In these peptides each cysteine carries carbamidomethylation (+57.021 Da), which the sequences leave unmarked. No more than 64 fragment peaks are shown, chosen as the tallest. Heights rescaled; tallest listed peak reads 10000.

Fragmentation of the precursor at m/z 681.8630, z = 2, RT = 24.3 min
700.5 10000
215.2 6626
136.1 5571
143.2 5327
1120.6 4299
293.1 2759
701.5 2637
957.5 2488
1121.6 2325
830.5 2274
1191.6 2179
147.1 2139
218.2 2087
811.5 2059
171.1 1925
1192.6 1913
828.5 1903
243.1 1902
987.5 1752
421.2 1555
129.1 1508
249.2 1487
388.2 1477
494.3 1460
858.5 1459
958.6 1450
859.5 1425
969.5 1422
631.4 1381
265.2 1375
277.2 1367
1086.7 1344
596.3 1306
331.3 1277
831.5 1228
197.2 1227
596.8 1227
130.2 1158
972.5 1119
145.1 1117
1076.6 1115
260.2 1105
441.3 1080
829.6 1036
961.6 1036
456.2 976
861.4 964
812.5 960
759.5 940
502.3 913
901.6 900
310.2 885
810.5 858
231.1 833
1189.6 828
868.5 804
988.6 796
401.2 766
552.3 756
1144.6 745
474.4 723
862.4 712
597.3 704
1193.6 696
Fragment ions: 700.5 y_6 | 215.2 a_2 | 136.1 imm. Y | 1120.6 y_9 | 701.5 y_6 13C | 957.5 y_8 | 1121.6 y_9 13C | 147.1 y_1 | 811.5 y_7-NH3 | 828.5 y_7 | 243.1 b_2 | 129.1 y_1-H2O | 388.2 b_3-H2O | 958.6 y_8 13C | 972.5 b_8-H2O | 260.2 y_2 | 829.6 y_7 13C | 861.4 a_7 | 812.5 y_7-NH3 13C | 810.5 y_7-H2O | 474.4 y_4
Peptide candidates:
- EIYEQPETILK, very strong
PTMs: none
Calculated monoisotopic mass: 1361.7078 Da
Mass error: +2.6 ppm
Bond coverage: 7 of 10
Source protein: Glutamine--fructose-6-phosphate aminotransferase [isomerizing] (Nmar_0323, A9A435)
Position in protein: 255-265
Taxon: Nitrosopumilus maritimus
Residues the ladder does not order: E1-I2, P6-E7, T8-I9

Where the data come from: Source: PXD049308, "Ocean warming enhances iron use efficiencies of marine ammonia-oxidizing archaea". Taxon: Nitrosopumilus maritimus SCM1. Conditions of this sample: strain: SCM1; material: whole cells; medium: trace metal clean medium with 1 mM ammonia. The peptides result from digestion with trypsin. Note that the instrument was Orbitrap Fusion. MS2 resolution: low (0.5 m/z tolerance).